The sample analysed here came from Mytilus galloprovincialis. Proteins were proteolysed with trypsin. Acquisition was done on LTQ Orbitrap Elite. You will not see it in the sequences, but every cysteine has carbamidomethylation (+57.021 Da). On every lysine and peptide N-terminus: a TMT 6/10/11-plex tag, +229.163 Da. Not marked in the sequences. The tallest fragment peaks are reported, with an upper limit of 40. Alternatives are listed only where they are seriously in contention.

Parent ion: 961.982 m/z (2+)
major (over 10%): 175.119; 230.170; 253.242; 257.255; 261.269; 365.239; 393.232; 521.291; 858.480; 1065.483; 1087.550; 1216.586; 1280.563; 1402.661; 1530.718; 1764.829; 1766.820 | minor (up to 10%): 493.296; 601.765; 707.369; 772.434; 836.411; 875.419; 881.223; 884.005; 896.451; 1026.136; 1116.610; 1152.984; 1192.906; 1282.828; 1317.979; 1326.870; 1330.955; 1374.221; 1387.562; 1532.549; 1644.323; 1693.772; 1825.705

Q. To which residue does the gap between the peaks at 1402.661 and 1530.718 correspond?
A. A residue mass of 128.059, that of glutamine (Q), matches the observed gap of 128.057.

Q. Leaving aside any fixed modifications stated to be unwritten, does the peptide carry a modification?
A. Nope.

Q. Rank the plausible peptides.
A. YQWEGGDTNIGNALR [firm, 99%]

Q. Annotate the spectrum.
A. {"230.170": "whole tag", "858.480": "y8", "1087.550": "y11", "1216.586": "y12", "1280.563": "b9", "1530.718": "y14", "521.291": "b2", "1402.661": "y13", "393.232": "b1", "175.119": "y1", "365.239": "a1", "1065.483": "b7", "836.411": "b4", "493.296": "a2", "875.419": "b5-H2O", "707.369": "b3"}

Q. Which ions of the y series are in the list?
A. y1, y8, y11, y12, y13 and y14.

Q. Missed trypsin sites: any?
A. No site was missed.